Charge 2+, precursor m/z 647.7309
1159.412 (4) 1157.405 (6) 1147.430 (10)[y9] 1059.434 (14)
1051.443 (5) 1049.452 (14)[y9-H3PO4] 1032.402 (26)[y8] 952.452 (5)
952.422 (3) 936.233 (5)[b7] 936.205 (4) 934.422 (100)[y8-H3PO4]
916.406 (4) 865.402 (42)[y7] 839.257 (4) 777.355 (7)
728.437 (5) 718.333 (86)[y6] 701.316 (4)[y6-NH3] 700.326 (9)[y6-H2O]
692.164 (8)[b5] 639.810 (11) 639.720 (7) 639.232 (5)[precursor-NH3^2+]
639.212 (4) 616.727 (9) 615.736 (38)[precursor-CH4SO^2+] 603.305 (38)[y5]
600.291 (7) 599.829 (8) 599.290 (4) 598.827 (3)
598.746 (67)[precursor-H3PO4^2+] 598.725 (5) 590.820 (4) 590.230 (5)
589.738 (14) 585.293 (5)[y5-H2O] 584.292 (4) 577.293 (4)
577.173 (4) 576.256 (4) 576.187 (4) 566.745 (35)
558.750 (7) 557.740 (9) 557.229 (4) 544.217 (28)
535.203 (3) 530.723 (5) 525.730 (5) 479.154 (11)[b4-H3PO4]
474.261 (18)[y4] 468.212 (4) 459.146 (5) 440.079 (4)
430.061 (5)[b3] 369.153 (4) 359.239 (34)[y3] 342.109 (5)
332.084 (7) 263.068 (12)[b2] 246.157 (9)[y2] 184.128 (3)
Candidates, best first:
* M[+15.9949]DS[+79.9663]FDEDLAR, 99%
Elemental formula: C49H76N13O24PS
Precursor mass error: -8.6 ppm
Intensity explained: 66%
Backbone bonds with an ion: 8 of 9
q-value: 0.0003
Taxon: Homo sapiens
Precursor neutral mass: 1293.447 Da

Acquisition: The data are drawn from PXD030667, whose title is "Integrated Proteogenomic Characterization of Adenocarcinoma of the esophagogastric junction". The biological source of the sample is Homo sapiens. enzyme=trypsin. Data acquired on autoflex.